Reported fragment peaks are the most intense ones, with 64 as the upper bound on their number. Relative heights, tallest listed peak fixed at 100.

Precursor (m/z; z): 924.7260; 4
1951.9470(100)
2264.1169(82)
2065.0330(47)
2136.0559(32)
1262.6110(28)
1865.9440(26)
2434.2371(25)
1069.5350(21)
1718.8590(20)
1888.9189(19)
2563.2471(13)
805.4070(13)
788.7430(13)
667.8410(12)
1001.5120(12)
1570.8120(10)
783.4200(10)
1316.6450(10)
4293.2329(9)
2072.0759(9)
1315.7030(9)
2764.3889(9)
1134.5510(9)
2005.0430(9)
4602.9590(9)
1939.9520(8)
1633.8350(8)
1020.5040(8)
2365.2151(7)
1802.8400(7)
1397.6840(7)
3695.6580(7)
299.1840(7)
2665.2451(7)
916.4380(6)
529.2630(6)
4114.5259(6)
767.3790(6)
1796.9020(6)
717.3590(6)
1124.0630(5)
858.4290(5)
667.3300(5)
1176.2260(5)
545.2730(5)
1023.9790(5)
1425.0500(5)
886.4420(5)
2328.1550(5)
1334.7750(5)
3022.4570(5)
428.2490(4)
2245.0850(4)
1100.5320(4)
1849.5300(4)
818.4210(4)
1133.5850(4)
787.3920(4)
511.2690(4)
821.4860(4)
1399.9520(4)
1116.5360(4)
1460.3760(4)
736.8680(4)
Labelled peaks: y6 = 783.4200, y13 = 1570.8120, y16 +SM(ox)F = 1951.9470, y17 +I = 2065.0330, y18 +A = 2136.0559, y19 +Q = 2264.1169, y21 +AV = 2434.2371, y22 +E = 2563.2471, b5 = 428.2490, b8 +TFE = 805.4070, b10 +QS = 1020.5040, b11 +I = 1133.5850, b12 +E = 1262.6110, y18-CH4SO = 2072.0759, y19-NH3²⁺ = 1124.0630, b8-H2O = 787.3920, b9-NH3 = 916.4380, b11-NH3 = 1116.5360, b13-NH3 = 1316.6450
Matches:
* GIGTVTFEQSIEAVQAISM(ox)FNGQLLFDRPM(ox)HVK 90%
Mods: oxidation on M19 and oxidation on M30
Intensity explained: 54%
Bonds covered: 11 of 32
Species: Homo sapiens
Order not shown by the fragments: G1-V5, T6-E8, Q9-S10, A13-V14, S18-F20, N21-D27, R28-K33

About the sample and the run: The sample under study is from Homo sapiens. Conditions of this sample: material: esophageal biopsy. Peptides were generated by digestion with trypsin. Instrument used: timsTOF Pro 2.